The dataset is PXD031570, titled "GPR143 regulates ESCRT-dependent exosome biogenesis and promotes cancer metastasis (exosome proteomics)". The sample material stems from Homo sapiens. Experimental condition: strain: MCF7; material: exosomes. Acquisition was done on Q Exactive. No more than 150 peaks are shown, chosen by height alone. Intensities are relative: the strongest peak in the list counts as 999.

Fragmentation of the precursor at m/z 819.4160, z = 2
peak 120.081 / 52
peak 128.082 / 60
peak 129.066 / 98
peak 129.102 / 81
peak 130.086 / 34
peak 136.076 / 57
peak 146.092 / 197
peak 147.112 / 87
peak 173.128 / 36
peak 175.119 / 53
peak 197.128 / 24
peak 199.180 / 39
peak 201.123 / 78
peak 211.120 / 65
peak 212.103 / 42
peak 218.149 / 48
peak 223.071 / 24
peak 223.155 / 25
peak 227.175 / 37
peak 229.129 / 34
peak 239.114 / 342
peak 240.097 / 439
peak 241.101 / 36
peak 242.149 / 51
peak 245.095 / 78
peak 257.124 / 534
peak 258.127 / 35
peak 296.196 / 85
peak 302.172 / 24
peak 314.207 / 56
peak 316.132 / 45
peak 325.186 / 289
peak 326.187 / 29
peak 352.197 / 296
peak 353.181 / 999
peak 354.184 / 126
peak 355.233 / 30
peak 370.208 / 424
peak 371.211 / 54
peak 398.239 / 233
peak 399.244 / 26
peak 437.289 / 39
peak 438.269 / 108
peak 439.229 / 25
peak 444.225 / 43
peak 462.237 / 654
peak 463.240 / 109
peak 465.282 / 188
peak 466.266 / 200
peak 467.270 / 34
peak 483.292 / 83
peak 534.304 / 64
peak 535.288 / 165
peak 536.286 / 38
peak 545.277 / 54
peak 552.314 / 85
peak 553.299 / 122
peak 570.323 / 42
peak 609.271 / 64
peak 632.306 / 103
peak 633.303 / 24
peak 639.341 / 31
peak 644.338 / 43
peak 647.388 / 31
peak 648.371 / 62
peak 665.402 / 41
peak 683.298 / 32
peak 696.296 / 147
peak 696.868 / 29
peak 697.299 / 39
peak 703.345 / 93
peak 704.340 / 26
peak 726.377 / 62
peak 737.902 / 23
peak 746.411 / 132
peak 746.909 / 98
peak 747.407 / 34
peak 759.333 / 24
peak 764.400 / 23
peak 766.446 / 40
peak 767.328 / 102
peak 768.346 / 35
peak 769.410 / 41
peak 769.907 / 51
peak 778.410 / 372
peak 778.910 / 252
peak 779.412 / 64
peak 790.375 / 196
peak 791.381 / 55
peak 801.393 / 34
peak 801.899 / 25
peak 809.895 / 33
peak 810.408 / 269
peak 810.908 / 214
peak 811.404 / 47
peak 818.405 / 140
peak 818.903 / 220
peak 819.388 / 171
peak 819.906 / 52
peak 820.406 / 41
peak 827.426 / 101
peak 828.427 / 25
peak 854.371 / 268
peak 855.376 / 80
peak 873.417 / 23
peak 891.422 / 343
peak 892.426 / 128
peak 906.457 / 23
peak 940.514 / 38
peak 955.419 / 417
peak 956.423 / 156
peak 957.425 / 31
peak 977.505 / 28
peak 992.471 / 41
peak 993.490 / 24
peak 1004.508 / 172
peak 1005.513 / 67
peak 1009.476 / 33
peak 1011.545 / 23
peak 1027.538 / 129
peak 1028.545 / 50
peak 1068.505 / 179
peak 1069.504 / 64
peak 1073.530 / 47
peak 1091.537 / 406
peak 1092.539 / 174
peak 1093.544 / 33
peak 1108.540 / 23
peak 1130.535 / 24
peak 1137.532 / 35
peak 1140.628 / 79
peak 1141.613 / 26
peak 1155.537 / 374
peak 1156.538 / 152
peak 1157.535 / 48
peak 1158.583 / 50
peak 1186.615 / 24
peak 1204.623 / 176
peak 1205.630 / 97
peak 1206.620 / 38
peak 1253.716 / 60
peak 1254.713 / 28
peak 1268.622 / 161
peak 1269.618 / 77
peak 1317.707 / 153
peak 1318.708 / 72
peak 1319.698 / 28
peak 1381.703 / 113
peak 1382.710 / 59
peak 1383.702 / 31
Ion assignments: y1 +K at 147.112; y8 at 1068.505; y9 +S at 1155.537; y10 +I at 1268.622; y11 +I at 1381.703; b2 +GA at 129.066; b3 +Q at 257.124; b4 +I at 370.208; b5 +I at 483.292; b6 +S at 570.323; b9 +QLE at 940.514; y1-H2O at 129.102; y1-NH3 at 130.086; y9-H2O at 1137.532; b3-H2O at 239.114; b3-NH3 at 240.097; b4-H2O at 352.197; b4-NH3 at 353.181; b5-H2O at 465.282; b5-NH3 at 466.266; b6-H2O at 552.314; b6-NH3 at 553.299; a3 at 229.129; p-H2O++ at 810.408; internal-IS-CO at 173.128; internal-II-CO at 199.180; internal-IS at 201.123; internal-II at 227.175; internal-QI at 242.149; internal-IIS-H2O at 296.196; internal-IIS at 314.207; internal-QII at 355.233; b3-NH3 iso1 at 241.101; b3 iso1 at 258.127; b4-NH3 iso1 at 354.184; b4 iso1 at 371.211; b5-NH3 iso1 at 467.270; p-H2O++ iso1 at 810.908; p-H2O++ iso2 at 811.404; y8 iso1 at 1069.504; y9 iso1 at 1156.538; y9 iso2 at 1157.535; y10 iso1 at 1269.618; y11 iso1 at 1382.710; y11 iso2 at 1383.702
Candidates, best first:
- GAQIISQLEQNKT[+79.9663]K | 0.80
- GAQIISLQEQNKT[+79.9663]K | 0.20
The order of two neighbouring residues is in doubt.
Measured neutral mass: 1636.817 Da